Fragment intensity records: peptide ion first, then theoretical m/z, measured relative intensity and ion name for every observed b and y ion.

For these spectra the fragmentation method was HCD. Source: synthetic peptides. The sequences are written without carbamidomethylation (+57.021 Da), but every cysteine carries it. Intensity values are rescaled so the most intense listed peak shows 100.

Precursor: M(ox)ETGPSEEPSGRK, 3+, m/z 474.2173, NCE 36
<pre>
[544.320, 100] (y5+)
[272.664, 30] (y5++)
[447.267, 29] (y4+)
[673.363, 14] (y6+)
[277.085, 12] (b2+)
[889.437, 10] (y8+)
[435.154, 9] (b4+)
[493.749, 8] (y9++)
[360.235, 7] (y3+)
[802.405, 6] (y7+)
[378.133, 5] (b3+)
[522.259, 5] (y10++)
[445.222, 2] (y8++)
[619.239, 2] (b6+)
[572.783, 2] (y11++)
[986.490, 2] (y9+)
[147.113, 1] (y1+)
[748.282, 1] (b7+)
[1043.512, 1] (y10+)
[224.137, 1] (y4++)
[532.207, 1] (b5+)
[303.214, 1] (y2+)
</pre>

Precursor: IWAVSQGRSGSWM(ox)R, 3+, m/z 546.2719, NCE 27
<pre>
[669.323, 100] (y12++)
[762.362, 26] (y13++)
[633.804, 18] (y11++)
[300.171, 14] (b2+)
[584.270, 13] (y10++)
[371.208, 4] (b3+)
[540.754, 1] (y9++)
[175.119, 1] (y1+)
[476.725, 1] (y8++)
[739.319, 1] (y6+)
[470.276, 1] (b4+)
[652.287, 1] (y5+)
[448.214, 1] (y7++)
</pre>

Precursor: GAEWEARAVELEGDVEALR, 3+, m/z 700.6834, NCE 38
<pre>
[759.400, 100] (y7+)
[587.351, 75] (y5+)
[888.442, 52] (y8+)
[1099.517, 47] (b10+)
[175.119, 38] (y1+)
[359.240, 35] (y3+)
[488.283, 32] (y4+)
[921.971, 31] (y16++)
[764.410, 30] (y14++)
[129.066, 27] (b2+)
[828.931, 26] (y15++)
[871.405, 23] (b16++)
[871.406, 23] (b8+)
[1001.526, 22] (y9+)
[702.378, 19] (y6+)
[1130.569, 16] (y10+)
[800.369, 15] (b7+)
[970.474, 15] (b9+)
[258.108, 11] (b3+)
[986.492, 9] (y17++)
[288.203, 7] (y2+)
[1212.601, 6] (b11+)
[728.891, 5] (y13++)
[444.188, 5] (b4+)
[1300.674, 4] (y12+)
[400.688, 4] (b7++)
[1229.637, 4] (y11+)
[501.267, 3] (y9++)
[436.206, 2] (b8++)
[573.230, 2] (b5+)
[550.262, 2] (b10++)
[644.267, 1] (b6+)
</pre>

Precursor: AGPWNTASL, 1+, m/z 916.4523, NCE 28
<pre>
[788.394, 100] (y7+)
[627.289, 62] (b6+)
[526.241, 55] (b5+)
[226.119, 40] (b3+)
[785.358, 32] (b8+)
[412.198, 27] (b4+)
</pre>

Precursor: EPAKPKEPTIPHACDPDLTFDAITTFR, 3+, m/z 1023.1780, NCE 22
<pre>
[836.412, 100] (b15++)
[1321.650, 97] (y23++)
[988.962, 76] (y17++)
[1396.711, 59] (y12+)
[1091.609, 31] (b10+)
[942.451, 28] (b17++)
[426.235, 27] (b4+)
[1144.554, 22] (y20++)
[698.883, 21] (b13++)
[1184.631, 17] (y10+)
[663.364, 15] (b12++)
[778.898, 15] (b14++)
[1071.547, 14] (y9+)
[1180.565, 13] (b21++)
[708.404, 13] (y6+)
[1323.149, 12] (b24++)
[970.499, 9] (y8+)
</pre>

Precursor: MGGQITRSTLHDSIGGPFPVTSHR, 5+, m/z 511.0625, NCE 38
<pre>
[500.258, 100] (y4+)
[696.379, 80] (y6+)
[599.326, 48] (y5+)
[175.119, 33] (y1+)
[692.836, 31] (b13++)
[806.399, 29] (b16++)
[348.693, 23] (y6++)
[399.210, 18] (y3+)
[649.320, 17] (b12++)
[462.226, 10] (b13+++)
[777.888, 10] (b15++)
[591.806, 8] (b11++)
[312.178, 7] (y2+)
[1045.546, 6] (b10+)
[843.447, 5] (y7+)
[433.215, 5] (b12+++)
[189.069, 4] (b2+)
[932.462, 4] (b9+)
[518.928, 4] (b15+++)
[537.935, 3] (b16+++)
[655.341, 3] (y18+++)
[619.309, 3] (b18+++)
[810.418, 3] (y15++)
[250.632, 2] (y4++)
[300.167, 2] (y5++)
[749.378, 2] (b14++)
[457.233, 2] (y13+++)
[1182.605, 2] (b11+)
[156.593, 2] (y2++)
[200.109, 1] (y3++)
</pre>

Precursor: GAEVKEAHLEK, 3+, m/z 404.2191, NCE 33
<pre>
[726.378, 100] (y6+)
[129.066, 82] (b2+)
[147.113, 81] (y1+)
[427.740, 74] (y7++)
[477.274, 50] (y8++)
[389.239, 46] (y3+)
[597.336, 41] (y5+)
[854.473, 38] (y7+)
[299.171, 25] (y5++)
[468.251, 24] (b9++)
[276.155, 22] (y2+)
[526.298, 21] (y4+)
[258.108, 20] (b3+)
[263.653, 17] (y4++)
</pre>

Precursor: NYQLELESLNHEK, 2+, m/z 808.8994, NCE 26
<pre>
[406.172, 100] (b3+)
[1098.543, 96] (y9+)
[1211.627, 86] (y10+)
[969.500, 80] (y8+)
[727.373, 54] (y6+)
[856.416, 51] (y7+)
[278.114, 39] (b2+)
[670.346, 39] (y11++)
[519.256, 32] (b4+)
[1339.685, 30] (y11+)
[648.299, 30] (b5+)
[527.257, 21] (y4+)
[751.878, 20] (y12++)
[413.214, 19] (y3+)
[761.383, 15] (b6+)
[640.341, 12] (y5+)
[147.113, 10] (y1+)
[276.155, 10] (y2+)
[890.425, 8] (b7+)
[1341.643, 4] (b11+)
[977.457, 3] (b8+)
[1470.686, 3] (b12+)
[606.317, 3] (y10++)
</pre>